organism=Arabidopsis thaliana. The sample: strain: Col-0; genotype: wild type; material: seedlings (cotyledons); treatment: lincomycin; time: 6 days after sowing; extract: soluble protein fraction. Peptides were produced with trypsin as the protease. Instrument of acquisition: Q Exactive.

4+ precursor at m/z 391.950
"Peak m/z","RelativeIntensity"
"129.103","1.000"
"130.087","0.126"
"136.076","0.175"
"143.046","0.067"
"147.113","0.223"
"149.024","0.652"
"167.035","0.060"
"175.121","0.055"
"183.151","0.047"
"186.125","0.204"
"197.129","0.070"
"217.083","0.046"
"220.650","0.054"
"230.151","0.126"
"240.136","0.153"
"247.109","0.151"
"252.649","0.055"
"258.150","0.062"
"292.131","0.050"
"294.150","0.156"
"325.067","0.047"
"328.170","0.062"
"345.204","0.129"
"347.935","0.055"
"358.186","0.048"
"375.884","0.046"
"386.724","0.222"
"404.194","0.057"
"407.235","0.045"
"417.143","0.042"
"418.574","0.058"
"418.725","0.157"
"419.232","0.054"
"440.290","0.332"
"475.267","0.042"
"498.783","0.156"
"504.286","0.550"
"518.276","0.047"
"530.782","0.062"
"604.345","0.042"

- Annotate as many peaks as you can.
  [(147.113, "y(1)+ +K"), (294.150, "y(2)+ +M[Oxidation]"), (407.235, "y(3)+ +L"), (504.286, "y(4)+ +P"), (252.649, "y(4)++"), (345.204, "y(6)++ +GK"), (418.725, "y(7)++ +M[Oxidation]"), (475.267, "y(8)++ +L"), (129.103, "y(1)-H2O+"), (130.087, "y(1)-NH3+"), (230.151, "y(2)-CH4SO+"), (440.290, "y(4)-CH4SO+"), (220.650, "y(4)-CH4SO++"), (386.724, "y(7)-CH4SO++"), (530.782, "y(9)-H2O++")]

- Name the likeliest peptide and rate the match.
  1) NDEKELM[Oxidation]GKPLM[Oxidation]K	99%

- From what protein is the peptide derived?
  Elongation factor 2 (LOS1, Q9ASR1), residues 307 to 319.

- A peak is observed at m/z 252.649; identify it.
  The ion y(4)++ accounts for m/z 252.649: the last 4 residues (PLMK), charge 2+.

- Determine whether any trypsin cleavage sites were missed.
  Number missed: 1, directly after K4.

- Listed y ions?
  y1, y2, y3, y4, y6, y7 and y8.